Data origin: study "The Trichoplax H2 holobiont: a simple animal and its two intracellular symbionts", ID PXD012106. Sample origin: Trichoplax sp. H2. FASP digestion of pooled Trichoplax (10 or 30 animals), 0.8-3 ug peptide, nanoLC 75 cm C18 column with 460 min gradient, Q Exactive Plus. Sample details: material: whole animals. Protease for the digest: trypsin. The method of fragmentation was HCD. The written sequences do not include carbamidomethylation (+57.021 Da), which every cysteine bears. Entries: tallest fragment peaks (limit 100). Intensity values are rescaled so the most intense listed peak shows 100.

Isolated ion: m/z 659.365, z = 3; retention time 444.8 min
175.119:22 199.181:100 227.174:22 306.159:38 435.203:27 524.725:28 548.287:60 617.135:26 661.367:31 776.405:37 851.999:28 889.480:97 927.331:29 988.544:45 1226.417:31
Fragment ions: y1 175.12; a2 199.18; b2 227.17; y2 306.16; y3 435.20; y4 548.29; y5 661.37; y6 776.41; y7 889.48; b8 988.54
Match: LIDLYEQIVIDLIEMR - 99%
Mods: none; Elemental formula: C90H150N20O27S; Matched intensity: 77%; Precursor neutral mass: 1975.073 Da; Residues whose order the peaks leave open: D3-I8